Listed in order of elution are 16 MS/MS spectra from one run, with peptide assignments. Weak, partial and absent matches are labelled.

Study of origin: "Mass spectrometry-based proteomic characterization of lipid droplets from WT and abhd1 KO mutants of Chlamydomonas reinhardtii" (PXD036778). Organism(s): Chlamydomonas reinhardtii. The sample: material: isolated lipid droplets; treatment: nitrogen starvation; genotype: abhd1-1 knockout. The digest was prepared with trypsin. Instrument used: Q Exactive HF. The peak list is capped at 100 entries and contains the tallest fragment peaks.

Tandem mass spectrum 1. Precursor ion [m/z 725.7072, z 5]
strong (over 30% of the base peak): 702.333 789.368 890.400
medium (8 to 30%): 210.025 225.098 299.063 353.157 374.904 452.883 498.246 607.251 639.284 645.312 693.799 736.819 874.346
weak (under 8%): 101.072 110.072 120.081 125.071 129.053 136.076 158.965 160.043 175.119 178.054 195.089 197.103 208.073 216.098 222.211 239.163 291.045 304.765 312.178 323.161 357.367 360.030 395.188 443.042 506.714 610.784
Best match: SHQSSYGQHGSGSSQSSGYGQHGSSSGQTSGFGQ(deam)HR - very likely, 85%
Annotated peaks:
  101.072 imm(Q)
  110.072 imm(H)
  120.081 imm(F)
  136.076 imm(Y)
  175.119 y1
  195.089 internal HG
  197.103 a2
  216.098 internal QS
  225.098 b2
  312.178 y2
  323.161 y5²⁺
  353.157 b3
  395.188 y7²⁺
  498.246 y4
  506.714 b9²⁺
  607.251 b12²⁺
  645.312 y5
  702.333 y6
  789.368 y7
  890.400 y8

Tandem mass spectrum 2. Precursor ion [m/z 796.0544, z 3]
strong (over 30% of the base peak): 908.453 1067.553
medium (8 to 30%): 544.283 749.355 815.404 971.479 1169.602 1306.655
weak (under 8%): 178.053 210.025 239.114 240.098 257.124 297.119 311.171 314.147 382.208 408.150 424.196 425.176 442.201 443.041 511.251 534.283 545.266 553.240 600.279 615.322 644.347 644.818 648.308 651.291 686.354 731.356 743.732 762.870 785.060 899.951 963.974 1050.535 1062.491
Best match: QGQQQPAAAAEHTPGVQ(deam)AAPTGNR - toss-up, 55%; or QGQQQ(deam)PAAAAEHTPGVQAAPTGNR - long shot, 25%; or QGQQQPAAAAEHTPGVQAAPTGNR as its M+1 isotope - long shot, 5%
Annotated peaks (best match):
  297.119 b3-NH3
  311.171 internal PAAA
  314.147 b3
  382.208 internal PAAAA
  424.196 b4-H2O
  425.176 b4-NH3
  442.201 b4
  511.251 internal PAAAAE
  544.283 y5
  553.240 b5-NH3
  600.279 b12-H2O²⁺
  615.322 y6
  644.818 y13-H2O²⁺
  651.291 b13-NH3²⁺
  686.354 y7
  815.404 y8
  899.951 y19-H2O²⁺
  963.974 y20-H2O²⁺
  971.479 y10
  1050.535 y11-H2O
  1062.491 b11-H2O
  1169.602 y12
  1306.655 y13

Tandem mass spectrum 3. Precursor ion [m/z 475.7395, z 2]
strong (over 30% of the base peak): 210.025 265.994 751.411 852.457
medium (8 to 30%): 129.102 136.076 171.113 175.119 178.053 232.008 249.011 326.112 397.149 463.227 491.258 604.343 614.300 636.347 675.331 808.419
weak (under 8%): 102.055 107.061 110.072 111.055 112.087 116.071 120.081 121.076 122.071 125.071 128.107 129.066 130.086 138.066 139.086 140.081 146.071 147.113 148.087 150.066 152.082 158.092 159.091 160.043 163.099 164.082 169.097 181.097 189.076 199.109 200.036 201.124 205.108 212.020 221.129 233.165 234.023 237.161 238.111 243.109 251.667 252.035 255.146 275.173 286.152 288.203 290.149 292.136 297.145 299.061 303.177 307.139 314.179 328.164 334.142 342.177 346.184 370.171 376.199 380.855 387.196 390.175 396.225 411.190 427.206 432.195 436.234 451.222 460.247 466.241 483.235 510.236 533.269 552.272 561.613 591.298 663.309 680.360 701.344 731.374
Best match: GANVVLAC(triox)R - toss-up, 40%
Annotated peaks:
  111.055 b2-H2O
  112.087 imm(R-NH3)
  129.066 b2
  158.092 y1-NH3
  175.119 y1
  243.109 b3
  326.112 y2
  342.177 b4
  397.149 y3
  510.236 y4

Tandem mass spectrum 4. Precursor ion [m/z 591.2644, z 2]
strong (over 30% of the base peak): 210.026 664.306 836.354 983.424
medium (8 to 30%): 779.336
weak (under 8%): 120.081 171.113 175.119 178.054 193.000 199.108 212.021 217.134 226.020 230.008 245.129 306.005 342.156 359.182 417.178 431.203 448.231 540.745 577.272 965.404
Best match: TPFGDSEAW(ox)R - likely, 75%
Annotated peaks:
  120.081 imm(F)
  171.113 a2
  175.119 y1
  199.108 b2
  217.134 internal PF-CO
  245.129 internal PF
  359.182 y2-H2O
  417.178 internal PFGD
  431.203 y3-NH3
  448.231 y3
  540.745 y9²⁺
  577.272 y4
  664.306 y5
  779.336 y6
  836.354 y7
  965.404 y8-H2O
  983.424 y8

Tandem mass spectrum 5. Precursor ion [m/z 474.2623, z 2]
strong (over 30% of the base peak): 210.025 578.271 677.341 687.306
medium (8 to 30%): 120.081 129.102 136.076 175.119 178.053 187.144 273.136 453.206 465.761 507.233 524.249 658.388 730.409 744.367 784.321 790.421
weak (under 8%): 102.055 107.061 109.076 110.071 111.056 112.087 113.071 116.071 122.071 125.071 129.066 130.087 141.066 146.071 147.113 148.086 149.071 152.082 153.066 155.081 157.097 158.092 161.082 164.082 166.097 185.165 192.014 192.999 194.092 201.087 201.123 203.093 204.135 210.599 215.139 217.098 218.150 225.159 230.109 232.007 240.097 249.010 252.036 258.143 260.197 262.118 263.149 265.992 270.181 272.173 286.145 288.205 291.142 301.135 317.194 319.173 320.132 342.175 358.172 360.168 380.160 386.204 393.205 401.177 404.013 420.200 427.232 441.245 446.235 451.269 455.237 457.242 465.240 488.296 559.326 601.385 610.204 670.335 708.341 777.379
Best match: GVLVASNMR as its M+1 isotope - near certain, 99%
Annotated peaks:
  112.087 imm(R-NH3)
  129.102 a2
  157.097 b2
  158.092 y1-NH3
  175.119 y1
  258.143 internal VAS
  270.181 b3
  420.200 y3
  465.240 prec-NH3²⁺
  507.233 y4
  578.271 y5
  677.341 y6
  790.421 y7

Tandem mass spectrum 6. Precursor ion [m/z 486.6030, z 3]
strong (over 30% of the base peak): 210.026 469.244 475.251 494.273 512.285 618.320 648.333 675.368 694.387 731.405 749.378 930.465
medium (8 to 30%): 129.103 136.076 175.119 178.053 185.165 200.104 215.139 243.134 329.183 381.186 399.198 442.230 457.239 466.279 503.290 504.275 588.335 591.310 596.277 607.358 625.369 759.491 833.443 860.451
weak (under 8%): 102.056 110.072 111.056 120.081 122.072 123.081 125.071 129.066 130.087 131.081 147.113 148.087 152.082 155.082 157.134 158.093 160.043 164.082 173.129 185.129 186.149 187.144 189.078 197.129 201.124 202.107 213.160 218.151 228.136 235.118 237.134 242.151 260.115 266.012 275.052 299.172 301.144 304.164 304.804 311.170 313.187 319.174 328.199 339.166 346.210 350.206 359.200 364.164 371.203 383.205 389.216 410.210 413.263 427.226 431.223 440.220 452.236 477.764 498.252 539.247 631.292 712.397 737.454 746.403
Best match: (ac)-ARELLSASLEQAK - very likely, 85%
Annotated peaks:
  102.056 imm(E)
  129.103 y1-H2O
  130.087 y1-NH3
  147.113 y1
  200.104 b3²⁺
  201.124 y2-NH3
  218.151 y2
  313.187 b5²⁺
  328.199 y3-H2O
  329.183 y3-NH3
  346.210 y3
  371.203 a3
  381.186 b3-H2O
  399.198 b3
  427.226 b8-NH3²⁺
  442.230 internal LEQA
  457.239 y4-H2O
  475.251 y4
  494.273 b4-H2O
  512.285 b4
  588.335 y5
  607.358 b5-H2O
  625.369 b5
  675.368 y6
  694.387 b6-H2O
  712.397 b6
  746.403 y7
  833.443 y8

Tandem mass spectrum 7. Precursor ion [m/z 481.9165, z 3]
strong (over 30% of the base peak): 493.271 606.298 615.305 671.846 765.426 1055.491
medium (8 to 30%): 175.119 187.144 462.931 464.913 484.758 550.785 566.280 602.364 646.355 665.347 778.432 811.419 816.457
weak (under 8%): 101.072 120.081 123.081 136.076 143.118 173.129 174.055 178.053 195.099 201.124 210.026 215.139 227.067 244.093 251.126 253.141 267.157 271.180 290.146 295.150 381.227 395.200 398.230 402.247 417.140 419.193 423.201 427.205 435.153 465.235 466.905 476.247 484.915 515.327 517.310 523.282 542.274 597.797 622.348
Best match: TLEDW(kyn)LVRHDR - very likely, 90%
Annotated peaks:
  175.119 y1
  187.144 a2
  215.139 b2
  290.146 y2
  398.230 y6²⁺
  417.140 internal EDW(kyn)-H2O
  419.193 internal DW(kyn)L
  427.205 y3
  435.153 internal EDW(kyn)
  484.758 y7-NH3²⁺
  493.271 y7²⁺
  542.274 y8-NH3²⁺
  550.785 y8²⁺
  566.280 y4-NH3
  606.298 y9-H2O²⁺
  615.305 y9²⁺
  665.347 y5-NH3
  671.846 y10²⁺
  778.432 y6-NH3

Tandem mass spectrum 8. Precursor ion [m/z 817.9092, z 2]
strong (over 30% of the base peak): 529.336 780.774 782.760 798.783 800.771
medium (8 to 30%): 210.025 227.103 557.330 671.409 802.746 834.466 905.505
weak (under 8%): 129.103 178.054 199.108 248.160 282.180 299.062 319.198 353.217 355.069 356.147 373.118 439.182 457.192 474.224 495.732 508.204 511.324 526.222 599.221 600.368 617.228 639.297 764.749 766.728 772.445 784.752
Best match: (+26)-AEETC(cam)LAYAAPLATK - very likely, 90%
Annotated peaks:
  129.103 y1-H2O
  199.108 a2
  227.103 b2
  248.160 y2
  282.180 internal APL
  319.198 y3
  353.217 internal AAPL
  356.147 b3
  439.182 b4-H2O
  457.192 b4
  511.324 y5-H2O
  529.336 y5
  599.221 b5-H2O
  600.368 y6
  617.228 b5
  671.409 y7
  834.466 y8
  905.505 y9

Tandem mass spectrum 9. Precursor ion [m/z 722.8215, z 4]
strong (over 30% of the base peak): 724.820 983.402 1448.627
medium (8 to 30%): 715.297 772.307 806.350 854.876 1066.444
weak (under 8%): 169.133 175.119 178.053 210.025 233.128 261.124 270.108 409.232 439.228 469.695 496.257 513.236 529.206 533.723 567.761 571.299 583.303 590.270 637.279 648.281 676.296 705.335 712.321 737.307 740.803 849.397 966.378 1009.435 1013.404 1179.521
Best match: TATPDGHPDSSIWMDELDC(cam)KGRENR as its M+1 isotope - toss-up, 50%
Annotated peaks:
  175.119 y1
  533.723 b11²⁺
  590.270 b12²⁺
  806.350 b15²⁺
  854.876 y13²⁺
  1066.444 b11
  1179.521 b12

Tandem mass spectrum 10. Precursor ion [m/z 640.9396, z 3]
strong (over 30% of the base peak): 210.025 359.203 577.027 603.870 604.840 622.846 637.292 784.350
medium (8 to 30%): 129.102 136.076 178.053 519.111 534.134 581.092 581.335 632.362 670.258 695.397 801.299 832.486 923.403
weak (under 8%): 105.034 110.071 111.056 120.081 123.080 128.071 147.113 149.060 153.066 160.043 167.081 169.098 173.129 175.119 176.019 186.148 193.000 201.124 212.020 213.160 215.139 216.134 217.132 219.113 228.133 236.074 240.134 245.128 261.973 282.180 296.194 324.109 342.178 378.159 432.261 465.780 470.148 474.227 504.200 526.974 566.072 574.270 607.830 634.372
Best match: C(cam)GHTVDMYTAFYDPSR as its M+1 isotope - very likely, 90%
Annotated peaks:
  110.071 imm(H)
  120.081 imm(F)
  136.076 imm(Y)
  175.119 y1
  245.128 y2-NH3
  342.178 y3-NH3
  359.203 y3
  474.227 y4
  637.292 y5
  670.258 b6
  784.350 y6
  801.299 b7

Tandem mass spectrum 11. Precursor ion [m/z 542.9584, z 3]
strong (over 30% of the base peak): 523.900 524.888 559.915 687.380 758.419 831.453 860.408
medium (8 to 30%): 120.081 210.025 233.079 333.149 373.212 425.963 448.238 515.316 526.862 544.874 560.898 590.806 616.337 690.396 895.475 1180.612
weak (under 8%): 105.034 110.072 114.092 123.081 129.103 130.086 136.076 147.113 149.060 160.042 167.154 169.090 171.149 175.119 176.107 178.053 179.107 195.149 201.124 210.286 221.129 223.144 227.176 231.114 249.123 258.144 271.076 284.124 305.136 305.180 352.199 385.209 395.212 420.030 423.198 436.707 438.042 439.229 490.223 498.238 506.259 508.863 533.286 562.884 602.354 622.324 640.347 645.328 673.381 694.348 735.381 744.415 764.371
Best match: FTVVN(deam)GLHAAAVVGDR - near certain, 98%
Annotated peaks:
  110.072 imm(H)
  120.081 imm(F)
  175.119 y1
  221.129 a2
  231.114 b2-H2O
  249.123 b2
  385.209 internal VN(deam)GL
  423.198 internal N(deam)GLH
  439.229 y9-H2O²⁺
  448.238 y9²⁺
  506.259 b10²⁺
  533.286 y11²⁺
  590.806 y12²⁺
  616.337 y6
  640.347 y13²⁺
  687.380 y7
  758.419 y8
  895.475 y9
  1180.612 y12

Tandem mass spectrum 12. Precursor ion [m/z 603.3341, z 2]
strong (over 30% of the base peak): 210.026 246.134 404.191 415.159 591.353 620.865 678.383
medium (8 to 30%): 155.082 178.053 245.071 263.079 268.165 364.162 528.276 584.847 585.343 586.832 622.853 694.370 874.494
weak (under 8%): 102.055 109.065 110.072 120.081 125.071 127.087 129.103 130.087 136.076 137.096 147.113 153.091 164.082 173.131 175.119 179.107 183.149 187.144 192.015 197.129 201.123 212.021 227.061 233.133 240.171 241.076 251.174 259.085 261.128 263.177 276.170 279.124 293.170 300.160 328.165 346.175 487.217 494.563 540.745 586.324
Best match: (+26)-AGIM(ox)LSPTFVK - very likely, 85%
Annotated peaks:
  120.081 imm(F)
  127.087 a2
  129.103 y1-H2O
  130.087 y1-NH3
  147.113 y1
  155.082 b2
  240.171 a3
  268.165 b3
  591.353 y5
  678.383 y6
  694.370 b7-H2O

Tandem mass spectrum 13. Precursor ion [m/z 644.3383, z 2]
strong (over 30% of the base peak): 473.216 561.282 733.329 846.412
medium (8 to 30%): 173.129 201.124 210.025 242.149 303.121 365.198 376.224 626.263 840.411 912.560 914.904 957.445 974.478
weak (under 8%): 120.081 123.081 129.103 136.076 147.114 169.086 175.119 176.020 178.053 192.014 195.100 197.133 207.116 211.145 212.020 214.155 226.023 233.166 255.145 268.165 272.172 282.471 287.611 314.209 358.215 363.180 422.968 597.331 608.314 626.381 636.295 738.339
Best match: SLLQLGDAW(diox)PR - very likely, 90%
Annotated peaks:
  173.129 a2
  175.119 y1
  201.124 b2
  214.155 internal LQ-CO
  242.149 internal LQ
  255.145 y2-NH3
  272.172 y2
  314.209 b3
  473.216 y3-NH3
  561.282 y4
  733.329 y6
  846.412 y7
  957.445 y8-NH3
  974.478 y8

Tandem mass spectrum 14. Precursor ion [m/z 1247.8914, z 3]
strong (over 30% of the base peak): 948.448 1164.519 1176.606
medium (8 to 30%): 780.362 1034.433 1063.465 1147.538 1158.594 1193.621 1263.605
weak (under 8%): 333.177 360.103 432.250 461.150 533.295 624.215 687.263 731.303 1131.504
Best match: EASEGEM(ox)KGVLAYTDEDVVSSDFVTDPASC(cam)TVDAK as its M+3 isotope - very likely, 90%
Annotated peaks:
  333.177 y3
  360.103 internal DED
  432.250 y4
  461.150 internal TDED
  533.295 y5
  780.362 y7
  948.448 y9
  1034.433 b10
  1063.465 y10
  1147.538 b11
  1164.519 y11
  1263.605 y12

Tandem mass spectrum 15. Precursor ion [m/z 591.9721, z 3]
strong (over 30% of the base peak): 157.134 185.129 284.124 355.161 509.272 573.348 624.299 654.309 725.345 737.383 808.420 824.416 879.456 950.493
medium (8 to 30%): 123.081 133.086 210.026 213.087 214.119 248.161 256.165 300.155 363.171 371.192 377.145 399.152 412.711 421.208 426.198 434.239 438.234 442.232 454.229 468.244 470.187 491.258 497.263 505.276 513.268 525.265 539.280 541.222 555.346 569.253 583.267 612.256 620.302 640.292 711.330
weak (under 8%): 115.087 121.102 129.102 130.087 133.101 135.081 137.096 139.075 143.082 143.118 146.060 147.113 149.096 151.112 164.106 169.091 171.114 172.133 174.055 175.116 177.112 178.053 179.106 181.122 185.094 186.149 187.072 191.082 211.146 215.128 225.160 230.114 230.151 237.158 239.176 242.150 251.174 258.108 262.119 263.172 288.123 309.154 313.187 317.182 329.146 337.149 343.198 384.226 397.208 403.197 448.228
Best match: ALADPDAAVAAALDAW(kyn)TK - very likely, 90%
Annotated peaks:
  115.087 internal AA-CO
  129.102 y1-H2O
  130.087 y1-NH3
  143.082 internal AA
  143.118 internal AV-CO
  147.113 y1
  157.134 a2
  171.114 internal AV
  185.129 b2
  187.072 internal AD
  213.087 internal DP
  214.119 internal AAA
  230.151 y2-H2O
  242.150 internal AAV
  248.161 y2
  256.165 b3
  258.108 internal DAA
  262.119 internal AW(kyn)
  284.124 internal ADP
  300.155 internal LAD
  313.187 internal AAVA
  343.198 a4
  355.161 internal PDAA
  371.192 b4
  377.145 internal DAW(kyn)
  397.208 internal LADP
  399.152 internal ADPD
  421.208 y3-NH3
  438.234 y3
  454.229 internal PDAAV
  468.244 b5
  491.258 y4-H2O
  509.272 y4
  525.265 internal PDAAVA
  583.267 b6
  624.299 y5
  654.309 b7
  725.345 b8
  737.383 y6
  808.420 y7
  824.416 b9
  879.456 y8
  950.493 y9

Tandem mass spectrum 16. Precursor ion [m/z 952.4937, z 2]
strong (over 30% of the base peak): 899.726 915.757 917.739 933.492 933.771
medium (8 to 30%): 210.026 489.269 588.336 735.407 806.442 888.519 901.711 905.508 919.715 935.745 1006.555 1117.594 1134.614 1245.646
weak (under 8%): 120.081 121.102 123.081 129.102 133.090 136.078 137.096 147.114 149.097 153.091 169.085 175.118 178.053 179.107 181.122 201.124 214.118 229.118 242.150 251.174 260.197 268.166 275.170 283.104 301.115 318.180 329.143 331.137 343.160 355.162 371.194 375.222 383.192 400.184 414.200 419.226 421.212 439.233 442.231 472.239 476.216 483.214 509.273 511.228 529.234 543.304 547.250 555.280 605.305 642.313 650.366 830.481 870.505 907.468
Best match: DLNGQ(deam)LQQTVAFVNDLK - likely, 80%; or DLN(deam)GQLQQTVAFVNDLK - long shot, 5%
Annotated peaks (best match):
  120.081 imm(F)
  129.102 y1-H2O
  147.114 y1
  201.124 a2
  229.118 b2
  260.197 y2
  301.115 internal NGQ(deam)
  318.180 internal VAF
  329.143 internal VND
  343.160 b3
  371.194 internal Q(deam)LQ
  375.222 y3
  400.184 b4
  414.200 internal LNGQ(deam)
  419.226 internal TVAF
  442.231 internal VNDL
  472.239 y4-NH3
  476.216 internal FVND
  489.269 y4
  529.234 b5
  588.336 y5
  642.313 b6
  735.407 y6
  806.442 y7
  905.508 y8
  1006.555 y9
  1117.594 y10-NH3
  1134.614 y10
  1245.646 y11-NH3